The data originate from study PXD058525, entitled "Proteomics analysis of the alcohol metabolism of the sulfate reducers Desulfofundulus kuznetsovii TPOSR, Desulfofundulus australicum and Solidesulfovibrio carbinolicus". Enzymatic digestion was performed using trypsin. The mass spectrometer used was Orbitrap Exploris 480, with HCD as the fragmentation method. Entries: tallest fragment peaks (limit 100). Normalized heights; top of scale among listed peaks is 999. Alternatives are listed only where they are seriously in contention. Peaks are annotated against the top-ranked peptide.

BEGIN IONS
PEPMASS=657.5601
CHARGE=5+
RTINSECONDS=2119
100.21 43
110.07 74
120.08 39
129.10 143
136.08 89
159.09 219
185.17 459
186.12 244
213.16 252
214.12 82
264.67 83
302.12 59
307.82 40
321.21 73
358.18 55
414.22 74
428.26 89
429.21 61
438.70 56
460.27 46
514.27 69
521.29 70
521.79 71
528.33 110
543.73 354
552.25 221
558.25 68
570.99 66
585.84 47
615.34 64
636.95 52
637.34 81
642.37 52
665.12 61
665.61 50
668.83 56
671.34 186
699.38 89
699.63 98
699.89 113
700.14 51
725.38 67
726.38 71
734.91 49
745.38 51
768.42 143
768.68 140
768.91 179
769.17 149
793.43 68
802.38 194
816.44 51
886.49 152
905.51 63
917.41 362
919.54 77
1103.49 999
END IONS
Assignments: 528.33: y5 | 264.67: y5^2+ | 321.21: y6^2+ +I | 521.29: y10^2+ | 428.26: y12^3+ +LK | 734.91: y14^2+ +AD | 768.42: y21^3+ | 816.44: y23^3+ +SG | 886.49: y25^3+ +PL | 214.12: b2 +NV | 186.12: a2 | 110.07: Imm-H | 136.08: Imm-Y | 521.79: y10^2+ 13C
Proposed peptide: NVYLHPLSGLDEHNLIADLKGVEDIPKGAR
Confidence: probable
PTMs: none
Explained intensity: 19%
Cleavages seen: 9 of 29
Protein: Uncharacterized protein (C3Y92_13890, A0A4P6HM17)
Location: 35-64
Order not fixed by the main ion series: N1-V2, Y3-H5, P6-L7, S8-G9, L10-I16, A17-D18, L19-K20, G21-D24, P26-R30